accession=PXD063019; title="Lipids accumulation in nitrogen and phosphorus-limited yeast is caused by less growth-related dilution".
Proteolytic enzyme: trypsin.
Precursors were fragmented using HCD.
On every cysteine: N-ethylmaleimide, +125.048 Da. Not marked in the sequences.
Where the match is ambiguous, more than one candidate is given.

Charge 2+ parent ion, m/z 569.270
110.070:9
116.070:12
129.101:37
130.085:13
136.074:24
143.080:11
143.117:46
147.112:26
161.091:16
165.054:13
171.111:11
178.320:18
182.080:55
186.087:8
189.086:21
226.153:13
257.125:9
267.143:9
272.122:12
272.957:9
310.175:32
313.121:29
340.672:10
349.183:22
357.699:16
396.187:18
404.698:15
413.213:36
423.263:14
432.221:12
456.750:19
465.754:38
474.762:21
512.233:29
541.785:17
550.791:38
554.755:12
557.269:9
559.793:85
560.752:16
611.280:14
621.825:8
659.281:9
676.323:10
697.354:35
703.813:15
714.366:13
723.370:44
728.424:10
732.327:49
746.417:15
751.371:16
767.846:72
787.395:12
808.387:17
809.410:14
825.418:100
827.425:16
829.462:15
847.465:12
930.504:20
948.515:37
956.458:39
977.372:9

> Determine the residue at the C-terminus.
Tyrosine (Y)

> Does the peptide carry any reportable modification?
No, there is none to report.

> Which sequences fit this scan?
KPSQQQQMY - 95%

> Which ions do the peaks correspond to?
136.074 -> Imm-Y; 182.080 -> y1; 226.153 -> b2; 313.121 -> y2; 340.672 -> b6-NH3++; 349.183 -> b6++; 404.698 -> b7-NH3++; 413.213 -> b7++; 560.752 -> precursor-NH3++; 697.354 -> b6; 808.387 -> b7-NH3; 825.418 -> b7; 956.458 -> b8

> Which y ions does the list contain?
y1 and y2.

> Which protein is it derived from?
RHTO0S10e07580g1_1 (RHTO0S_10e07580g, A0A061B630, Rhodotorula toruloides), residues 880 to 888; the same sequence is also encoded elsewhere (other genes: 2).

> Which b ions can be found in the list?
b2, b6, b7 and b8.

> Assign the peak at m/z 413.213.
m/z 413.213: b7++, the first 7 residues (KPSQQQQ), charge 2+.